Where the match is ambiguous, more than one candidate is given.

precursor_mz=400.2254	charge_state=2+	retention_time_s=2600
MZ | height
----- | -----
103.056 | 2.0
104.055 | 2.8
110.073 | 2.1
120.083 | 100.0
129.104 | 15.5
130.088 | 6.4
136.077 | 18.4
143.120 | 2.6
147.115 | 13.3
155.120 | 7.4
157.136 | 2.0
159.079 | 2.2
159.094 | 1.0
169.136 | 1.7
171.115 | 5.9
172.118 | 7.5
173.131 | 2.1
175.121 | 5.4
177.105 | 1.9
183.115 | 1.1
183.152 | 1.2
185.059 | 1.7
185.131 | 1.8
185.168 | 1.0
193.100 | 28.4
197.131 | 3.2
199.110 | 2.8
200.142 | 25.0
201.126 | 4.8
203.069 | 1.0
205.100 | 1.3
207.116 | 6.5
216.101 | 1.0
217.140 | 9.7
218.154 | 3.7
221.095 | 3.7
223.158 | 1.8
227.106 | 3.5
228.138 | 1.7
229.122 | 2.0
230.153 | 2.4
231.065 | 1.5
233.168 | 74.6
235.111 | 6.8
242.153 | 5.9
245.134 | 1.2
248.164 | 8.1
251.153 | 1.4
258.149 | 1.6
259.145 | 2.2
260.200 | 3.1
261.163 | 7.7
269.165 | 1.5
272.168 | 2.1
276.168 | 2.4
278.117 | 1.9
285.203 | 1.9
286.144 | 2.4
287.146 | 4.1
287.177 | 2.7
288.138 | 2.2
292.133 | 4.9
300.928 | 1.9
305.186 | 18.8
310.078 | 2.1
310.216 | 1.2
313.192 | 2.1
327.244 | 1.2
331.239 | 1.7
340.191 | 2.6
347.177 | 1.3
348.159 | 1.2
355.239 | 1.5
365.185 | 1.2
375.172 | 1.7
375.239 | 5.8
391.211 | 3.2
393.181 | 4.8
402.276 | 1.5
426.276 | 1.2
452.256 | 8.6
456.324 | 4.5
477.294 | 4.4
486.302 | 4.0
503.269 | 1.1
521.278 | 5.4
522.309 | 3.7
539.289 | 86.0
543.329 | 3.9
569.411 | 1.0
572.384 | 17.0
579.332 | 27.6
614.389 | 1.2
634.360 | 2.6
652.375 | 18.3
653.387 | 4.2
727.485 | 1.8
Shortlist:
1. FISFGTK [99%]
Monoisotopic mass: 798.4276 Da
Error: +10.8 ppm
Explained intensity: 58%
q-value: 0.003
Observed mass: 798.436 Da
Assignments: 120.083 (imm F), 129.104 (y1-H2O), 130.088 (y1-NH3), 147.115 (y1), 159.079 (GT internal), 173.131 (IS-CO internal), 177.105 (FG-CO internal), 183.115 (IS-H2O internal), 201.126 (IS internal), 205.100 (FG internal), 207.116 (SF-CO internal), 230.153 (y2-H2O), 233.168 (a2), 235.111 (SF internal), 248.164 (y2), 261.163 (b2), 287.177 (y3-H2O), 292.133 (SFG internal), 305.186 (y3), 393.181 (SFGT internal), 452.256 (y4), 521.278 (y5-H2O), 539.289 (y5), 634.360 (y6-H2O), 652.375 (y6)

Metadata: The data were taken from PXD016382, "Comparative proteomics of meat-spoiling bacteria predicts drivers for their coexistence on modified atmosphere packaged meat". The sample: material: bacterial cells; medium: meat simulation medium; time: exponential growth phase. The protease used was trypsin. Spectra were acquired by HCD fragmentation; the instrument was Q Exactive HF-X.